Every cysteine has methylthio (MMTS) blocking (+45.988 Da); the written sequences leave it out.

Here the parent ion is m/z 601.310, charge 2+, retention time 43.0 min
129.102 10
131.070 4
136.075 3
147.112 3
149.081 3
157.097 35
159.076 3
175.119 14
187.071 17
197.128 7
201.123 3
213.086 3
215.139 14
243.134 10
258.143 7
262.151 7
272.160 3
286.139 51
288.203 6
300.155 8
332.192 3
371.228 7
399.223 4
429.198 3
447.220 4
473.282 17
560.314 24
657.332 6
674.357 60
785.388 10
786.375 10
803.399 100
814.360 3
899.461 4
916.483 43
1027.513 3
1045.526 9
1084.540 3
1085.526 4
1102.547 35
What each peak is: y1 = 175.119, y2 = 288.203, y4 = 473.282, y5 = 560.314, y6 = 674.357, y7 = 803.399, y8 = 916.483, y9 = 1045.526, y10 = 1102.547, b2 = 157.097, b3 = 286.139, b4 = 399.223, b10 = 1027.513, y6-NH3 = 657.332, y7-H2O = 785.388, y8-NH3 = 899.461, y10-H2O = 1084.540, y10-NH3 = 1085.526, a2 = 129.102, a3 = 258.143, a4 = 371.228, internal GE-CO = 159.076, internal GE = 187.071, internal EI-CO = 215.139, internal EI = 243.134, internal GEI = 300.155, internal GEIE = 429.198
Proposed sequence: VGEIENSGQLR
Confidence in the match: confident, 99%
Not ruled out: none
Modified residues: none
Formula: C49H84N16O19
Calculated mass: 1200.6099 Da
Explained intensity: 90%
Bonds covered: 9 of 10
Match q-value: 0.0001
Source protein: Aminotransferase class V domain-containing protein (AXG93_2396s1050, A0A176VD07)
Location: 436-446
Species: Marchantia polymorpha
Observed mass: 1200.605 Da

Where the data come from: Sample origin: Marchantia polymorpha. The digest was prepared with trypsin. The instrument was Orbitrap Exploris 480, and the fragmentation method was HCD.